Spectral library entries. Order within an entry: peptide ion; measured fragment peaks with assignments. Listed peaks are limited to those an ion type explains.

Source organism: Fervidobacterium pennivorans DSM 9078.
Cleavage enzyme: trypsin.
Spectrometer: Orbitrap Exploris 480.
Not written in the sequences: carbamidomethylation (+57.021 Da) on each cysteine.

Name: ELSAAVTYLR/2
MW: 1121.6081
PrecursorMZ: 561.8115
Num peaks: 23
131.081 114 int(SA-28)
136.075 867 imm Y
143.118 116 int(AV-28)
159.076 140 int(SA)
171.113 79 int(AV)
173.128 112 int(LS-28)
175.119 287 y1
201.123 84 int(LS)
215.139 990 a2
225.123 136 b2-18
230.114 100 int(SAA)
243.133 180 b2
265.119 57 int(TY)
288.203 54 y2
312.154 198 b3-18
383.192 192 b4-18
451.266 122 y3
454.231 75 b5-18
552.313 578 y4
651.381 584 y5
722.417 606 y6
793.455 340 y7
880.488 999 y8
Match probability: 99%